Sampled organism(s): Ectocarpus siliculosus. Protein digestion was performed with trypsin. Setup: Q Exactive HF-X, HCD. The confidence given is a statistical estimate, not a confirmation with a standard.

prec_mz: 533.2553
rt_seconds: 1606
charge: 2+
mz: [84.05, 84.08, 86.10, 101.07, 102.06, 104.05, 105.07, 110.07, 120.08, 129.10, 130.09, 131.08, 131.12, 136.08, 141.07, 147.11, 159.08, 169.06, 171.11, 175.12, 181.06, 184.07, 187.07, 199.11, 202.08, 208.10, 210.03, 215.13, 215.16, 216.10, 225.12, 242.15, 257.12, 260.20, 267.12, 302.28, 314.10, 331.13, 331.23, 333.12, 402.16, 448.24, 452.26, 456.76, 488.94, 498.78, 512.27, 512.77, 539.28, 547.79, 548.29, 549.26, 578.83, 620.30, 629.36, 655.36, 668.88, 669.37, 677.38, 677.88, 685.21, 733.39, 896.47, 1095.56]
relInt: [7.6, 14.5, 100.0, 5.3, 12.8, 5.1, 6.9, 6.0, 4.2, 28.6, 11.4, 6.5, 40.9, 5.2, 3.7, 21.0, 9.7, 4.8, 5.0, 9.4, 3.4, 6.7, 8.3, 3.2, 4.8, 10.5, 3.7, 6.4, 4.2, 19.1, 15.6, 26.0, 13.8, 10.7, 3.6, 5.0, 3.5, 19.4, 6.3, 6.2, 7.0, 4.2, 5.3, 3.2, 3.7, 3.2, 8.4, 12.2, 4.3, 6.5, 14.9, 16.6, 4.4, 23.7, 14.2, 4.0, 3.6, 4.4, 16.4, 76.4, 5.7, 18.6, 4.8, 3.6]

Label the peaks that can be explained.
- y1 +R, 175.12
- y5, 549.26
- y6 +A, 620.30
- y7 +I, 733.39
- b3 +GSG, 202.08
- b4 +M, 333.12
- b3-H2O, 184.07
- IAG internal, 242.15
- immonium E-H2O, 84.05
- immonium L/I, 86.10
- immonium E, 102.06
- immonium M, 104.05

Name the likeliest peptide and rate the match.
- GSGMIAGETSR - almost certain

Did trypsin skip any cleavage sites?
Count: 0.

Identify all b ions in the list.
b3 and b4.

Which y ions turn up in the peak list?
y1, y5, y6 and y7.